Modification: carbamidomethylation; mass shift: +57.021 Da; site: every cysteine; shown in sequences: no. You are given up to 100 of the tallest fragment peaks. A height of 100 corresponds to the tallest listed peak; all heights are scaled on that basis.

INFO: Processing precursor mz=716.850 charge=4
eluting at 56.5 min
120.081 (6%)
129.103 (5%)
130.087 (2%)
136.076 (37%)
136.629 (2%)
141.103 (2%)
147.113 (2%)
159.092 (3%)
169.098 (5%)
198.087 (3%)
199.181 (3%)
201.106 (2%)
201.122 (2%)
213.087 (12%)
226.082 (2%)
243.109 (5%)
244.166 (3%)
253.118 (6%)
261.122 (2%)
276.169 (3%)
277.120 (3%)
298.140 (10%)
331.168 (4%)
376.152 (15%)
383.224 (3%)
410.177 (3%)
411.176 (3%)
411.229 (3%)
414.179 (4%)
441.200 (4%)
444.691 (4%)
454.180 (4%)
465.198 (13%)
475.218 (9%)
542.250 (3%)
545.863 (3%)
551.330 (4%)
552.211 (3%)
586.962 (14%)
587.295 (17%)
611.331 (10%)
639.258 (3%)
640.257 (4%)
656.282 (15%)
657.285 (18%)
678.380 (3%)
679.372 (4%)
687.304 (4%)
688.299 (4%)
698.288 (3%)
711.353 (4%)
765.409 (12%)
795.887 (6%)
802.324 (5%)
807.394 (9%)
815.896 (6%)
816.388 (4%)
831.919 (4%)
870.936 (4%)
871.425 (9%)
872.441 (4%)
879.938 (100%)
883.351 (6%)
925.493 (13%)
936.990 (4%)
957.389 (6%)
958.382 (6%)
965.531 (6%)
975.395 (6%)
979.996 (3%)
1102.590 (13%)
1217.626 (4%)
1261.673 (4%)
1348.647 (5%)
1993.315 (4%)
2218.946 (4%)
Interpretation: QNPMANYSSIPAEIMDHSISPFMRK [fairly confident]
Mods: none
Chemical formula: C124H194N34O38S3
Calculated mass: 2863.3455 Da
Cleavages seen: 13 of 24
Protein: Sulfotransferase 1C4 (SULT1C4, O75897)
Protein positions: 241-265
Measured neutral mass: 2863.371 Da
Order not shown by the fragments: Q1-N2, P3-A5, Y7-S8, S9-I10, P11-A12, E13-I14, S18-I19, P21-R24
What each peak is: [(120.081, "immonium F"), (129.103, "y1-H2O"), (130.087, "y1-NH3"), (136.076, "immonium Y"), (141.103, "internal PA-CO"), (147.113, "y1"), (169.098, "internal PA"), (201.122, "internal SI"), (226.082, "b2-NH3"), (243.109, "b2"), (298.140, "internal PAE"), (414.179, "internal NPMA"), (454.180, "b4-NH3"), (542.250, "b5"), (586.962, "y15+++"), (587.295, "y15+++ 13C"), (639.258, "b6-NH3"), (656.282, "b6"), (678.380, "y5"), (765.409, "y6"), (795.887, "y13++"), (802.324, "b7-NH3"), (870.936, "y15-H2O++"), (871.425, "y15-NH3++"), (879.938, "y15++"), (965.531, "y8"), (975.395, "b9-H2O"), (979.996, "y17++"), (1102.590, "y9"), (1217.626, "y10"), (1348.647, "y11")]

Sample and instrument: Taxon: Homo sapiens. Digested with trypsin. Note that fragmentation was by HCD.